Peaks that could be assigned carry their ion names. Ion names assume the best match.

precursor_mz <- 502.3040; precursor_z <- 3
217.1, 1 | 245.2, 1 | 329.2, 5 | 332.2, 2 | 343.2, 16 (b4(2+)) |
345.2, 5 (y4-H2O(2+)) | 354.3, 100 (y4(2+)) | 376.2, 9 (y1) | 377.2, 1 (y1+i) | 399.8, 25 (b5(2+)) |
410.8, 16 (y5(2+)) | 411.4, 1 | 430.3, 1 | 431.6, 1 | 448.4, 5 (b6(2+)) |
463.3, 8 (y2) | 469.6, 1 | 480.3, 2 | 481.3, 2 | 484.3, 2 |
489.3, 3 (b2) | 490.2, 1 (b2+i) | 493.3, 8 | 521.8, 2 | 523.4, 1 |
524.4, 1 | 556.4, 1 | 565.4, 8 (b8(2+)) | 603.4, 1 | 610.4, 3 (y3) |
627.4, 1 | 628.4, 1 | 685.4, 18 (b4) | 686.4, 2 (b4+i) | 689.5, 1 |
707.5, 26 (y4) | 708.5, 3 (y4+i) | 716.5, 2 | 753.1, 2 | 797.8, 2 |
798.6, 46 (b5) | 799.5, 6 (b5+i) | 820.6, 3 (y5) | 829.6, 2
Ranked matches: {"(tmt)-MQPVLPFSK(tmt)": "confident, 99%"}
PTMs: a TMT 6/10/11-plex tag on the N-terminus and a TMT 6/10/11-plex tag on K9
Mass error: +0.8 ppm
Matched intensity: 87%
Bond coverage: 6 of 8
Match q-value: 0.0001
Protein's organism: Homo sapiens
Observed mass: 1503.890 Da
Order not fixed by the main ion series: M1-Q2, P3-V4

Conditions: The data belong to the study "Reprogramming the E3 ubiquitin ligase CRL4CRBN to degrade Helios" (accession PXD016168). Sample: Homo sapiens. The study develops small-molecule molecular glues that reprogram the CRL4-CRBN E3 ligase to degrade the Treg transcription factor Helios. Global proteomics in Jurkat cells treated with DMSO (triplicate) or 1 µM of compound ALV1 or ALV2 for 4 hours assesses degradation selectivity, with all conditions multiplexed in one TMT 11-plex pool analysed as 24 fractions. The sample: run type: fraction series; strain: Jurkat; material: cells; health: T-cell acute lymphoblastic leukemia cell line; time: 4 hours; tmt channels: vehicle (DMSO) x3, ALV1 1 µM, ALV2 1 µM; fraction: 14. For digestion, trypsin was used. Measured on Orbitrap Fusion Lumos (CID). Fragment masses are of low resolution, good to about 0.5 m/z.